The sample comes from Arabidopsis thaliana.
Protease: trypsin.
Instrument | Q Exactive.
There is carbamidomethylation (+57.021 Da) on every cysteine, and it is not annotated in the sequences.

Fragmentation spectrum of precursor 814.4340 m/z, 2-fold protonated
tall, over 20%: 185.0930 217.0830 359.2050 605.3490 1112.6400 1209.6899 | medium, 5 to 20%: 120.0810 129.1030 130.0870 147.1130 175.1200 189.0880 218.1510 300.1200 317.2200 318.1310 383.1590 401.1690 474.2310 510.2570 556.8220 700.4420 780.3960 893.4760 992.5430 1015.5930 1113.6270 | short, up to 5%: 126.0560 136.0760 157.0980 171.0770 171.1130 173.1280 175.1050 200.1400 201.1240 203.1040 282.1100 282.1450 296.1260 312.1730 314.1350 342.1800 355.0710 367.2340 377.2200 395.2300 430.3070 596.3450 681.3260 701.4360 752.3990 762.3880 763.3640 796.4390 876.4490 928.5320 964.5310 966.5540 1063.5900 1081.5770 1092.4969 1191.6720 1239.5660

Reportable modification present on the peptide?
No, none.

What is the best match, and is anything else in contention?
SETTPPSIDGNVLVAK (prob. 99%)

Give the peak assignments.
y1-H2O+ 129.1030, y1-NH3+ 130.0870, y1+ 147.1130, int(PS-CO) 157.0980, int(VA) 171.1130, int(PS) 185.0930, a2+ 189.0880, y2-H2O+ 200.1400, y2-NH3+ 201.1240, int(TT) 203.1040, b2+ 217.0830, y2+ 218.1510, int(PPS) 282.1450, b3-H2O+ 300.1200, y3+ 317.2200, b3+ 318.1310, int(PPSI) 395.2300, b4-H2O+ 401.1690, y4+ 430.3070, int(PPSID) 510.2570, y11++ 556.8220, y12-H2O++ 596.3450, y12++ 605.3490, y7+ 700.4420, y10+ 1015.5930, y11+ 1112.6400, y12-H2O+ 1191.6720, y12+ 1209.6899